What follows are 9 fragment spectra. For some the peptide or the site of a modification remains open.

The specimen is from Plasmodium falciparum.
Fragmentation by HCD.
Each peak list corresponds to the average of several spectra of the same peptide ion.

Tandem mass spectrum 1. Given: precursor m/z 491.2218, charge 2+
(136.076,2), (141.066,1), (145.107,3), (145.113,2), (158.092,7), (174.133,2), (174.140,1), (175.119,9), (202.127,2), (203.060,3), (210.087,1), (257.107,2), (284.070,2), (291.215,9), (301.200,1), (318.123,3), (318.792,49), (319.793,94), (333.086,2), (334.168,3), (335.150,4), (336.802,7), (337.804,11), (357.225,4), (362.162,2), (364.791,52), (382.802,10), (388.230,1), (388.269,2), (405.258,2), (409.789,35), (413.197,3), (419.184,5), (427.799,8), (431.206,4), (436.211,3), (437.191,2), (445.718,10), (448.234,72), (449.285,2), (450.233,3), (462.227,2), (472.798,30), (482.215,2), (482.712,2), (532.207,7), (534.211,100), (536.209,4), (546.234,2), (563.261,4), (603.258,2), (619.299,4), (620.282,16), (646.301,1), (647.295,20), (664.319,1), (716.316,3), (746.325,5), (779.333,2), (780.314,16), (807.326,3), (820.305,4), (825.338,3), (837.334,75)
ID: [iTRAQ4plex]-GC[Carbamidomethyl]GDLC[Carbamidomethyl]R, probability 99%
Modified residues: an iTRAQ 4-plex tag on the N-terminus, carbamidomethylation on C2 and carbamidomethylation on C6
Monoisotopic mass: 980.4290 Da
Bond coverage: 6 of 6
Peak labels:
(136.076,2) <unassigned>, (141.066,1) <unassigned>, (145.107,3) <cleaved tag>, (145.113,2) <unassigned>, (158.092,7) <y(1)-NH3>, (174.133,2) <unassigned>, (174.140,1) <unassigned>, (175.119,9) <y(1)>, (202.127,2) <unassigned>, (203.060,3) <unassigned>, (210.087,1) <unassigned>, (257.107,2) <unassigned>, (284.070,2) <unassigned>, (291.215,9) <unassigned>, (301.200,1) <unassigned>, (318.123,3) <y(2)-NH3>, (318.792,49) <unassigned>, (319.793,94) <unassigned>, (333.086,2) <internal-C[Carbamidomethyl]GD>, (334.168,3) <a(2)>, (335.150,4) <y(2)>, (336.802,7) <unassigned>, (337.804,11) <unassigned>, (357.225,4) <unassigned>, (362.162,2) <b(2)>, (364.791,52) <unassigned>, (382.802,10) <unassigned>, (388.230,1) <unassigned>, (388.269,2) <unassigned>, (405.258,2) <unassigned>, (409.789,35) <unassigned>, (413.197,3) <unassigned>, (419.184,5) <b(3)>, (427.799,8) <unassigned>, (431.206,4) <y(3)-NH3>, (436.211,3) <unassigned>, (437.191,2) <unassigned>, (445.718,10) <unassigned>, (448.234,72) <y(3)>, (449.285,2) <unassigned>, (450.233,3) <unassigned>, (462.227,2) <unassigned>, (472.798,30) <unassigned>, (482.215,2) <precursor-H2O²⁺>, (482.712,2) <precursor-NH3²⁺>, (532.207,7) <unassigned>, (534.211,100) <b(4)>, (536.209,4) <unassigned>, (546.234,2) <y(4)-NH3>, (563.261,4) <y(4)>, (603.258,2) <y(5)-NH3>, (619.299,4) <a(5)>, (620.282,16) <y(5)>, (646.301,1) <unassigned>, (647.295,20) <b(5)>, (664.319,1) <unassigned>, (716.316,3) <unassigned>, (746.325,5) <unassigned>, (779.333,2) <a(6)>, (780.314,16) <y(6)>, (807.326,3) <b(6)>, (820.305,4) <unassigned>, (825.338,3) <unassigned>, (837.334,75) <unassigned>

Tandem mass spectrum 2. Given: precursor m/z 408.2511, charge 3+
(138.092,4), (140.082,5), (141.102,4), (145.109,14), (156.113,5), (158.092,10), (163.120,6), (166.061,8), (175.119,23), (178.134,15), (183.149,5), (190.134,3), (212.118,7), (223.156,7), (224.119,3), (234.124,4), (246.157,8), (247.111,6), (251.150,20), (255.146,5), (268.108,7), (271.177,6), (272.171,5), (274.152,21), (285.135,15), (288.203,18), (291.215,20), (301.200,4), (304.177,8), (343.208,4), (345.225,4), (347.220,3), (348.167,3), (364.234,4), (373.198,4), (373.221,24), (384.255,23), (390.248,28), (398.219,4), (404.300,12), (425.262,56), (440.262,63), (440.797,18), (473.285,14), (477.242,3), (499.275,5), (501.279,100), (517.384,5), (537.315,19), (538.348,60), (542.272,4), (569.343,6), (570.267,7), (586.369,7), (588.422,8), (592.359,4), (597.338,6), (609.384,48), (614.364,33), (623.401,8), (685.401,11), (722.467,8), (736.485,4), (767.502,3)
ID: [iTRAQ4plex]-EVQLALHLR, probability 99%
Modified residues: an iTRAQ 4-plex tag on the N-terminus
Monoisotopic mass: 1221.7315 Da
Bond coverage: 8 of 8
Peak labels:
(138.092,4) <unassigned>, (140.082,5) <unassigned>, (141.102,4) <unassigned>, (145.109,14) <cleaved tag>, (156.113,5) <unassigned>, (158.092,10) <y(1)-NH3>, (163.120,6) <unassigned>, (166.061,8) <unassigned>, (175.119,23) <y(1)>, (178.134,15) <unassigned>, (183.149,5) <unassigned>, (190.134,3) <unassigned>, (212.118,7) <unassigned>, (223.156,7) <internal-LH-CO>, (224.119,3) <unassigned>, (234.124,4) <unassigned>, (246.157,8) <a(1)>, (247.111,6) <unassigned>, (251.150,20) <internal-LH>, (255.146,5) <unassigned>, (268.108,7) <unassigned>, (271.177,6) <y(2)-NH3>, (272.171,5) <unassigned>, (274.152,21) <b(1)>, (285.135,15) <unassigned>, (288.203,18) <y(2)>, (291.215,20) <unassigned>, (301.200,4) <unassigned>, (304.177,8) <unassigned>, (343.208,4) <unassigned>, (345.225,4) <a(2)>, (347.220,3) <unassigned>, (348.167,3) <unassigned>, (364.234,4) <internal-LHL>, (373.198,4) <unassigned>, (373.221,24) <b(2)>, (384.255,23) <unassigned>, (390.248,28) <unassigned>, (398.219,4) <unassigned>, (404.300,12) <unassigned>, (425.262,56) <y(3)>, (440.262,63) <unassigned>, (440.797,18) <unassigned>, (473.285,14) <a(3)>, (477.242,3) <unassigned>, (499.275,5) <unassigned>, (501.279,100) <b(3)>, (517.384,5) <unassigned>, (537.315,19) <unassigned>, (538.348,60) <y(4)>, (542.272,4) <unassigned>, (569.343,6) <unassigned>, (570.267,7) <unassigned>, (586.369,7) <a(4)>, (588.422,8) <unassigned>, (592.359,4) <y(5)-NH3>, (597.338,6) <b(4)-NH3>, (609.384,48) <y(5)>, (614.364,33) <b(4)>, (623.401,8) <unassigned>, (685.401,11) <b(5)>, (722.467,8) <y(6)>, (736.485,4) <unassigned>, (767.502,3) <unassigned>

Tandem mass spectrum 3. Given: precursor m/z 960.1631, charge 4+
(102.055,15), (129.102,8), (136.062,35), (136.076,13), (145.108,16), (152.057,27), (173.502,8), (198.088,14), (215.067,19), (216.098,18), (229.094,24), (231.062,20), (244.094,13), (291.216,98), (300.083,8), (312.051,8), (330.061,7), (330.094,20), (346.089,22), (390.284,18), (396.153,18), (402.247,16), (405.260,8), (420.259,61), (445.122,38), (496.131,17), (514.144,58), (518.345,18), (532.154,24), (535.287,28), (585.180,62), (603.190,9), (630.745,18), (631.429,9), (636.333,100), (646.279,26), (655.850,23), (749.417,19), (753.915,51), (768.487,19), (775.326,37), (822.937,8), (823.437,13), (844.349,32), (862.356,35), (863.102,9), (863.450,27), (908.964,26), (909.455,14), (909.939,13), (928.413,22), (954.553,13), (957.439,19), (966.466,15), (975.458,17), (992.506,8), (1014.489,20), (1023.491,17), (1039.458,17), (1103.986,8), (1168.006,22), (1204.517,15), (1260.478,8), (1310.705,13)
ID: [iTRAQ4plex]-ENEEESLNDQNENK[iTRAQ4plex]DEETS[Phospho]QDENITDEK[iTRAQ4plex], probability 55% or [iTRAQ4plex]-ENEEESLNDQNENK[iTRAQ4plex]DEET[Phospho]SQDENITDEK[iTRAQ4plex], probability 30%
Positional isomers that this scan does not fully resolve.
Peak labels (first sequence):
(102.055,15) <imm E>, (129.102,8) <unassigned>, (136.062,35) <unassigned>, (136.076,13) <unassigned>, (145.108,16) <cleaved tag>, (152.057,27) <unassigned>, (173.502,8) <unassigned>, (198.088,14) <unassigned>, (215.067,19) <unassigned>, (216.098,18) <unassigned>, (229.094,24) <unassigned>, (231.062,20) <unassigned>, (244.094,13) <unassigned>, (291.216,98) <y(1)>, (300.083,8) <unassigned>, (312.051,8) <unassigned>, (330.061,7) <unassigned>, (330.094,20) <unassigned>, (346.089,22) <unassigned>, (390.284,18) <unassigned>, (396.153,18) <unassigned>, (402.247,16) <y(2)-H2O>, (405.260,8) <unassigned>, (420.259,61) <y(2)>, (445.122,38) <unassigned>, (496.131,17) <unassigned>, (514.144,58) <unassigned>, (518.345,18) <unassigned>, (532.154,24) <unassigned>, (535.287,28) <y(3)>, (585.180,62) <unassigned>, (603.190,9) <unassigned>, (630.745,18) <unassigned>, (631.429,9) <unassigned>, (636.333,100) <y(4)>, (646.279,26) <b(4)>, (655.850,23) <unassigned>, (749.417,19) <y(5)>, (753.915,51) <unassigned>, (768.487,19) <unassigned>, (775.326,37) <b(5)>, (822.937,8) <unassigned>, (823.437,13) <unassigned>, (844.349,32) <b(6)-H2O>, (862.356,35) <b(6)>, (863.102,9) <unassigned>, (863.450,27) <unassigned>, (908.964,26) <unassigned>, (909.455,14) <unassigned>, (909.939,13) <unassigned>, (928.413,22) <unassigned>, (954.553,13) <unassigned>, (957.439,19) <b(7)-H2O>, (966.466,15) <unassigned>, (975.458,17) <unassigned>, (992.506,8) <y(7)>, (1014.489,20) <unassigned>, (1023.491,17) <unassigned>, (1039.458,17) <unassigned>, (1103.986,8) <unassigned>, (1168.006,22) <b(17)²⁺>, (1204.517,15) <b(9)>, (1260.478,8) <unassigned>, (1310.705,13) <unassigned>

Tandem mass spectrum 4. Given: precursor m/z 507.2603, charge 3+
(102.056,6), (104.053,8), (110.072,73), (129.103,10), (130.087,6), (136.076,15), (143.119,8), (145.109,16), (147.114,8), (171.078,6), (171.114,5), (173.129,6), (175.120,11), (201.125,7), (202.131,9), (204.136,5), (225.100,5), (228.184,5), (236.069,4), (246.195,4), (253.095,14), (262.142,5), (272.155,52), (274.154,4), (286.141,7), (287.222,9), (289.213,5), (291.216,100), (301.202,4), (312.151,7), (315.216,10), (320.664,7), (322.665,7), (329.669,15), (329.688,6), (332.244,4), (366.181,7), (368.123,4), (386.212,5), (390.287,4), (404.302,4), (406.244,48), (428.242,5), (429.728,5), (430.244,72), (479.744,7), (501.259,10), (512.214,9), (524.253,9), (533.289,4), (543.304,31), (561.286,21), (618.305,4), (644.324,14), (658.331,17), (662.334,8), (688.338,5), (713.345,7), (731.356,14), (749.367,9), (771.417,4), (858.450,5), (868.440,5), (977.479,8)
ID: [iTRAQ4plex]-GIDMTSLDHDK[iTRAQ4plex], probability 99%
Modified residues: an iTRAQ 4-plex tag on the N-terminus and an iTRAQ 4-plex tag on K11
Monoisotopic mass: 1518.7592 Da
Bond coverage: 10 of 10
Peak labels:
(102.056,6) <unassigned>, (104.053,8) <imm M>, (110.072,73) <imm H>, (129.103,10) <unassigned>, (130.087,6) <unassigned>, (136.076,15) <unassigned>, (143.119,8) <unassigned>, (145.109,16) <cleaved tag>, (147.114,8) <unassigned>, (171.078,6) <unassigned>, (171.114,5) <unassigned>, (173.129,6) <internal-SL-CO>, (175.120,11) <unassigned>, (201.125,7) <internal-SL>, (202.131,9) <b(1)>, (204.136,5) <unassigned>, (225.100,5) <internal-DH-CO>, (228.184,5) <unassigned>, (236.069,4) <unassigned>, (246.195,4) <unassigned>, (253.095,14) <internal-DH>, (262.142,5) <unassigned>, (272.155,52) <y(3)²⁺>, (274.154,4) <unassigned>, (286.141,7) <unassigned>, (287.222,9) <a(2)>, (289.213,5) <unassigned>, (291.216,100) <y(1)>, (301.202,4) <unassigned>, (312.151,7) <unassigned>, (315.216,10) <b(2)>, (320.664,7) <y(4)-H2O²⁺>, (322.665,7) <unassigned>, (329.669,15) <y(4)²⁺>, (329.688,6) <unassigned>, (332.244,4) <unassigned>, (366.181,7) <internal-LDH>, (368.123,4) <internal-DHD>, (386.212,5) <y(5)²⁺>, (390.287,4) <unassigned>, (404.302,4) <unassigned>, (406.244,48) <y(2)>, (428.242,5) <unassigned>, (429.728,5) <y(6)²⁺>, (430.244,72) <b(3)>, (479.744,7) <unassigned>, (501.259,10) <precursor-H2O³⁺>, (512.214,9) <unassigned>, (524.253,9) <unassigned>, (533.289,4) <a(4)>, (543.304,31) <y(3)>, (561.286,21) <b(4)>, (618.305,4) <unassigned>, (644.324,14) <b(5)-H2O>, (658.331,17) <y(4)>, (662.334,8) <b(5)>, (688.338,5) <unassigned>, (713.345,7) <unassigned>, (731.356,14) <b(6)-H2O>, (749.367,9) <b(6)>, (771.417,4) <y(5)>, (858.450,5) <y(6)>, (868.440,5) <unassigned>, (977.479,8) <b(8)>

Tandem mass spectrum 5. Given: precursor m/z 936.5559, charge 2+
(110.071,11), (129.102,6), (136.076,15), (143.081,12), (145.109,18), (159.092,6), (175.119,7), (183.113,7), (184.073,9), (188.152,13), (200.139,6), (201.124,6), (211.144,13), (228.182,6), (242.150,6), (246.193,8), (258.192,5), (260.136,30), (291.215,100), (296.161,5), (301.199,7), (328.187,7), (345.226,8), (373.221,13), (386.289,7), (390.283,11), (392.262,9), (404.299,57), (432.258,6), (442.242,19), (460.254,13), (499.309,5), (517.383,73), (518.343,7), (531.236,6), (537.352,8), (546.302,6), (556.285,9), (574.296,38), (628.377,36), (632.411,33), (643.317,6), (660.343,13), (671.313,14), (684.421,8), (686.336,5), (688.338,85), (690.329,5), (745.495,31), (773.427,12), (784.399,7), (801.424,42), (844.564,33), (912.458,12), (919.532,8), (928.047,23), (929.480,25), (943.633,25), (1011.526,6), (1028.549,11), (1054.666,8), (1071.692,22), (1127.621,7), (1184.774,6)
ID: [iTRAQ4plex]-DLSNNIQVVLDLLK[iTRAQ4plex], probability 99%
Modified residues: an iTRAQ 4-plex tag on the N-terminus and an iTRAQ 4-plex tag on K14
Monoisotopic mass: 1871.0971 Da
Bond coverage: 13 of 13
Peak labels:
(110.071,11) <unassigned>, (129.102,6) <unassigned>, (136.076,15) <unassigned>, (143.081,12) <unassigned>, (145.109,18) <cleaved tag>, (159.092,6) <unassigned>, (175.119,7) <unassigned>, (183.113,7) <internal-LS-H2O>, (184.073,9) <unassigned>, (188.152,13) <unassigned>, (200.139,6) <unassigned>, (201.124,6) <internal-LS>, (211.144,13) <unassigned>, (228.182,6) <unassigned>, (242.150,6) <internal-IQ>, (246.193,8) <unassigned>, (258.192,5) <unassigned>, (260.136,30) <b(1)>, (291.215,100) <y(1)>, (296.161,5) <unassigned>, (301.199,7) <unassigned>, (328.187,7) <internal-VLD>, (345.226,8) <a(2)>, (373.221,13) <b(2)>, (386.289,7) <y(2)-H2O>, (390.283,11) <unassigned>, (392.262,9) <unassigned>, (404.299,57) <y(2)>, (432.258,6) <a(3)>, (442.242,19) <b(3)-H2O>, (460.254,13) <b(3)>, (499.309,5) <unassigned>, (517.383,73) <y(3)>, (518.343,7) <unassigned>, (531.236,6) <unassigned>, (537.352,8) <unassigned>, (546.302,6) <a(4)>, (556.285,9) <b(4)-H2O>, (574.296,38) <b(4)>, (628.377,36) <unassigned>, (632.411,33) <y(4)>, (643.317,6) <unassigned>, (660.343,13) <a(5)>, (671.313,14) <b(5)-NH3>, (684.421,8) <unassigned>, (686.336,5) <unassigned>, (688.338,85) <b(5)>, (690.329,5) <unassigned>, (745.495,31) <y(5)>, (773.427,12) <a(6)>, (784.399,7) <b(6)-NH3>, (801.424,42) <b(6)>, (844.564,33) <y(6)>, (912.458,12) <b(7)-NH3>, (919.532,8) <unassigned>, (928.047,23) <precursor-NH3²⁺>, (929.480,25) <b(7)>, (943.633,25) <y(7)>, (1011.526,6) <b(8)-NH3>, (1028.549,11) <b(8)>, (1054.666,8) <y(8)-NH3>, (1071.692,22) <y(8)>, (1127.621,7) <b(9)>, (1184.774,6) <y(9)>

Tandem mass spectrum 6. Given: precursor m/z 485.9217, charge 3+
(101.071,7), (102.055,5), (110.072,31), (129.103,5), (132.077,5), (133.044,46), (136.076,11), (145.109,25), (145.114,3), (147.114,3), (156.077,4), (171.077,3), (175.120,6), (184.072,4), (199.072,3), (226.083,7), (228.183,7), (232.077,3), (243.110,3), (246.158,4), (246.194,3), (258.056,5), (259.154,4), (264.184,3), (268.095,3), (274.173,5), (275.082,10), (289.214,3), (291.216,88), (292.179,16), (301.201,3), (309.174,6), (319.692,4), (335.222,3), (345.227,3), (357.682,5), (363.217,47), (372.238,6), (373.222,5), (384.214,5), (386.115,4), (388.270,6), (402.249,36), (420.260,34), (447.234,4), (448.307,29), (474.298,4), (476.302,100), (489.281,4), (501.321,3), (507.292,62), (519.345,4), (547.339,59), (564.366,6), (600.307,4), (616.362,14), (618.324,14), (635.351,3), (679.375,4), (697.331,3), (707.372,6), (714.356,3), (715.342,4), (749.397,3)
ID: [iTRAQ4plex]-FALAC[Carbamidomethyl]NQSEK[iTRAQ4plex], probability 99%
Modified residues: an iTRAQ 4-plex tag on the N-terminus, carbamidomethylation on C5 and an iTRAQ 4-plex tag on K10
Monoisotopic mass: 1454.7431 Da
Bond coverage: 9 of 9
Peak labels:
(101.071,7) <imm Q>, (102.055,5) <imm E>, (110.072,31) <unassigned>, (129.103,5) <unassigned>, (132.077,5) <unassigned>, (133.044,46) <imm C(cam)>, (136.076,11) <unassigned>, (145.109,25) <cleaved tag>, (145.114,3) <unassigned>, (147.114,3) <unassigned>, (156.077,4) <unassigned>, (171.077,3) <unassigned>, (175.120,6) <unassigned>, (184.072,4) <unassigned>, (199.072,3) <unassigned>, (226.083,7) <unassigned>, (228.183,7) <unassigned>, (232.077,3) <internal-AC[Carbamidomethyl]>, (243.110,3) <internal-NQ>, (246.158,4) <unassigned>, (246.194,3) <unassigned>, (258.056,5) <unassigned>, (259.154,4) <unassigned>, (264.184,3) <a(1)>, (268.095,3) <unassigned>, (274.173,5) <unassigned>, (275.082,10) <internal-C[Carbamidomethyl]N>, (289.214,3) <unassigned>, (291.216,88) <y(1)>, (292.179,16) <b(1)>, (301.201,3) <unassigned>, (309.174,6) <y(4)-H2O²⁺>, (319.692,4) <unassigned>, (335.222,3) <a(2)>, (345.227,3) <unassigned>, (357.682,5) <unassigned>, (363.217,47) <b(2)>, (372.238,6) <unassigned>, (373.222,5) <unassigned>, (384.214,5) <unassigned>, (386.115,4) <unassigned>, (388.270,6) <unassigned>, (402.249,36) <y(2)-H2O>, (420.260,34) <y(2)>, (447.234,4) <unassigned>, (448.307,29) <a(3)>, (474.298,4) <unassigned>, (476.302,100) <b(3)>, (489.281,4) <y(3)-H2O>, (501.321,3) <unassigned>, (507.292,62) <y(3)>, (519.345,4) <a(4)>, (547.339,59) <b(4)>, (564.366,6) <unassigned>, (600.307,4) <unassigned>, (616.362,14) <unassigned>, (618.324,14) <y(4)-NH3>, (635.351,3) <y(4)>, (679.375,4) <a(5)>, (697.331,3) <unassigned>, (707.372,6) <b(5)>, (714.356,3) <unassigned>, (715.342,4) <unassigned>, (749.397,3) <y(5)>

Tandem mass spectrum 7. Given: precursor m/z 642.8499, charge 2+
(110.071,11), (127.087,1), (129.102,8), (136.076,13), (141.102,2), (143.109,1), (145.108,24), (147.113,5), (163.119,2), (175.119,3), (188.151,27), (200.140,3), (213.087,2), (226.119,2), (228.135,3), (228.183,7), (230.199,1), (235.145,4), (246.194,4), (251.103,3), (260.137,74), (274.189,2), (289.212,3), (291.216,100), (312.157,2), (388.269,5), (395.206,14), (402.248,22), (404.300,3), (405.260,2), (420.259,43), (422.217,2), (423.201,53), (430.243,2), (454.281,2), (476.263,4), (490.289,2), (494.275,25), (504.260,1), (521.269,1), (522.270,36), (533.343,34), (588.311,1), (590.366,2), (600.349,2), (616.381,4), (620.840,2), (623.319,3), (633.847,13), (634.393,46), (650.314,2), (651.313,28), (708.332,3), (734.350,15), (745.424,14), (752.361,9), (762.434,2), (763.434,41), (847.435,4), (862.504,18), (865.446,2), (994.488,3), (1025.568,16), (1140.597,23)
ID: [iTRAQ4plex]-DYVETLEK[iTRAQ4plex], probability 99%
Modified residues: an iTRAQ 4-plex tag on the N-terminus and an iTRAQ 4-plex tag on K8
Monoisotopic mass: 1283.6853 Da
Bond coverage: 7 of 7
Peak labels:
(110.071,11) <unassigned>, (127.087,1) <unassigned>, (129.102,8) <unassigned>, (136.076,13) <imm Y>, (141.102,2) <unassigned>, (143.109,1) <unassigned>, (145.108,24) <cleaved tag>, (147.113,5) <unassigned>, (163.119,2) <unassigned>, (175.119,3) <unassigned>, (188.151,27) <unassigned>, (200.140,3) <unassigned>, (213.087,2) <unassigned>, (226.119,2) <unassigned>, (228.135,3) <unassigned>, (228.183,7) <unassigned>, (230.199,1) <unassigned>, (235.145,4) <unassigned>, (246.194,4) <unassigned>, (251.103,3) <unassigned>, (260.137,74) <b(1)>, (274.189,2) <y(1)-NH3>, (289.212,3) <unassigned>, (291.216,100) <y(1)>, (312.157,2) <unassigned>, (388.269,5) <unassigned>, (395.206,14) <a(2)>, (402.248,22) <y(2)-H2O>, (404.300,3) <unassigned>, (405.260,2) <unassigned>, (420.259,43) <y(2)>, (422.217,2) <unassigned>, (423.201,53) <b(2)>, (430.243,2) <unassigned>, (454.281,2) <unassigned>, (476.263,4) <unassigned>, (490.289,2) <unassigned>, (494.275,25) <a(3)>, (504.260,1) <b(3)-H2O>, (521.269,1) <unassigned>, (522.270,36) <b(3)>, (533.343,34) <y(3)>, (588.311,1) <unassigned>, (590.366,2) <unassigned>, (600.349,2) <unassigned>, (616.381,4) <y(4)-H2O>, (620.840,2) <unassigned>, (623.319,3) <a(4)>, (633.847,13) <precursor-H2O²⁺>, (634.393,46) <y(4)>, (650.314,2) <unassigned>, (651.313,28) <b(4)>, (708.332,3) <unassigned>, (734.350,15) <b(5)-H2O>, (745.424,14) <y(5)-H2O>, (752.361,9) <b(5)>, (762.434,2) <unassigned>, (763.434,41) <y(5)>, (847.435,4) <b(6)-H2O>, (862.504,18) <y(6)>, (865.446,2) <b(6)>, (994.488,3) <b(7)>, (1025.568,16) <y(7)>, (1140.597,23) <unassigned>

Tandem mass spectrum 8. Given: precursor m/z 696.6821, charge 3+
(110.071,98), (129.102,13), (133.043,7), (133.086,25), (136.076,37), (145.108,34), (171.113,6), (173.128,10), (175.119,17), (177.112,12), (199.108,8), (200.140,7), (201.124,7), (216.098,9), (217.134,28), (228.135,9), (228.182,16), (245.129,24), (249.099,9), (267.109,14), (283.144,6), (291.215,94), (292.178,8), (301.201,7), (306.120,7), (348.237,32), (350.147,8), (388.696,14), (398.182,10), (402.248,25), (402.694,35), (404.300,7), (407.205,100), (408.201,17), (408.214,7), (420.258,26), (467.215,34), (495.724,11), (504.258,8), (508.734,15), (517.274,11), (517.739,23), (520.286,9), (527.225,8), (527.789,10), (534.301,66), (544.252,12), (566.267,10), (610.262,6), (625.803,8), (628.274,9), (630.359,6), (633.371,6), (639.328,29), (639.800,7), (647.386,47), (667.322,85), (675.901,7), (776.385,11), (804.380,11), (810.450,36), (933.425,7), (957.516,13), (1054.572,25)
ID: [iTRAQ4plex]-FDPYHETPFYLNEK[iTRAQ4plex], probability 99%
Modified residues: an iTRAQ 4-plex tag on the N-terminus and an iTRAQ 4-plex tag on K14
Monoisotopic mass: 2087.0244 Da
Bond coverage: 13 of 13
Peak labels:
(110.071,98) <imm H>, (129.102,13) <unassigned>, (133.043,7) <unassigned>, (133.086,25) <unassigned>, (136.076,37) <imm Y>, (145.108,34) <cleaved tag>, (171.113,6) <internal-TP-CO>, (173.128,10) <unassigned>, (175.119,17) <unassigned>, (177.112,12) <unassigned>, (199.108,8) <internal-TP>, (200.140,7) <internal-LN-CO>, (201.124,7) <unassigned>, (216.098,9) <unassigned>, (217.134,28) <internal-PF-CO>, (228.135,9) <internal-LN>, (228.182,16) <unassigned>, (245.129,24) <internal-PF>, (249.099,9) <internal-HE-H2O>, (267.109,14) <internal-HE>, (283.144,6) <unassigned>, (291.215,94) <y(1)>, (292.178,8) <b(1)>, (301.201,7) <unassigned>, (306.120,7) <unassigned>, (348.237,32) <unassigned>, (350.147,8) <unassigned>, (388.696,14) <unassigned>, (398.182,10) <internal-PYH>, (402.248,25) <y(2)-H2O>, (402.694,35) <b(5)²⁺>, (404.300,7) <unassigned>, (407.205,100) <b(2)>, (408.201,17) <unassigned>, (408.214,7) <b(2) 13C>, (420.258,26) <y(2)>, (467.215,34) <b(6)²⁺>, (495.724,11) <unassigned>, (504.258,8) <b(3)>, (508.734,15) <b(7)-H2O²⁺>, (517.274,11) <y(3)-NH3>, (517.739,23) <b(7)²⁺>, (520.286,9) <unassigned>, (527.225,8) <internal-PYHE>, (527.789,10) <y(7)²⁺>, (534.301,66) <y(3)>, (544.252,12) <unassigned>, (566.267,10) <b(8)²⁺>, (610.262,6) <unassigned>, (625.803,8) <unassigned>, (628.274,9) <internal-PYHET>, (630.359,6) <y(4)-NH3>, (633.371,6) <unassigned>, (639.328,29) <a(4)>, (639.800,7) <b(9)²⁺>, (647.386,47) <y(4)>, (667.322,85) <b(4)>, (675.901,7) <unassigned>, (776.385,11) <a(5)>, (804.380,11) <b(5)>, (810.450,36) <y(5)>, (933.425,7) <b(6)>, (957.516,13) <y(6)>, (1054.572,25) <y(7)>

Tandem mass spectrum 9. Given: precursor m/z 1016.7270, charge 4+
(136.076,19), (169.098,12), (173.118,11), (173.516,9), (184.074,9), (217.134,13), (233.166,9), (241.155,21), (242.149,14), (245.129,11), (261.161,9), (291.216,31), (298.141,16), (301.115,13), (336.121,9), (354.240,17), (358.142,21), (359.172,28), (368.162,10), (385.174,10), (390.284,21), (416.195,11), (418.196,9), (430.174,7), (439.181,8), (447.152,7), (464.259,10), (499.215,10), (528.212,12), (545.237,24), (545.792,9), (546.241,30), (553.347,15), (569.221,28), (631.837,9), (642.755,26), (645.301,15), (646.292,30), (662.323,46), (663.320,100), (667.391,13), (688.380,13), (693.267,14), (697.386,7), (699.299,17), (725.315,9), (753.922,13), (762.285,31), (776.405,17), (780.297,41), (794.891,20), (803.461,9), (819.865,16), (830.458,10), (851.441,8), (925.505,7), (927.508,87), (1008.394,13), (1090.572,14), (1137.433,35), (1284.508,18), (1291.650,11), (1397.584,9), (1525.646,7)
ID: [iTRAQ4plex]-C[Carbamidomethyl]DEGSSPMEFLQIIEDYGFLPAESNYPYNYVK[iTRAQ4plex], probability 99%
Modified residues: an iTRAQ 4-plex tag on the N-terminus, carbamidomethylation on C1 and an iTRAQ 4-plex tag on K32
Monoisotopic mass: 4062.8787 Da
Bond coverage: 17 of 31
Peak labels:
(136.076,19) <imm Y>, (169.098,12) <unassigned>, (173.118,11) <unassigned>, (173.516,9) <unassigned>, (184.074,9) <unassigned>, (217.134,13) <unassigned>, (233.166,9) <unassigned>, (241.155,21) <unassigned>, (242.149,14) <unassigned>, (245.129,11) <unassigned>, (261.161,9) <unassigned>, (291.216,31) <y(1)>, (298.141,16) <internal-PAE>, (301.115,13) <unassigned>, (336.121,9) <internal-DYG>, (354.240,17) <unassigned>, (358.142,21) <internal-PME>, (359.172,28) <unassigned>, (368.162,10) <internal-YGF>, (385.174,10) <internal-PAES>, (390.284,21) <y(2)>, (416.195,11) <unassigned>, (418.196,9) <unassigned>, (430.174,7) <unassigned>, (439.181,8) <unassigned>, (447.152,7) <unassigned>, (464.259,10) <y(6)²⁺>, (499.215,10) <internal-PAESN>, (528.212,12) <unassigned>, (545.237,24) <unassigned>, (545.792,9) <y(7)²⁺>, (546.241,30) <unassigned>, (553.347,15) <y(3)>, (569.221,28) <unassigned>, (631.837,9) <unassigned>, (642.755,26) <unassigned>, (645.301,15) <unassigned>, (646.292,30) <unassigned>, (662.323,46) <unassigned>, (663.320,100) <unassigned>, (667.391,13) <y(4)>, (688.380,13) <unassigned>, (693.267,14) <b(5)>, (697.386,7) <unassigned>, (699.299,17) <unassigned>, (725.315,9) <unassigned>, (753.922,13) <unassigned>, (762.285,31) <b(6)-H2O>, (776.405,17) <unassigned>, (780.297,41) <b(6)>, (794.891,20) <y(12)²⁺>, (803.461,9) <unassigned>, (819.865,16) <unassigned>, (830.458,10) <y(5)>, (851.441,8) <y(13)²⁺>, (925.505,7) <unassigned>, (927.508,87) <y(6)>, (1008.394,13) <b(8)>, (1090.572,14) <y(7)>, (1137.433,35) <b(9)>, (1284.508,18) <b(10)>, (1291.650,11) <y(9)>, (1397.584,9) <b(11)>, (1525.646,7) <b(12)>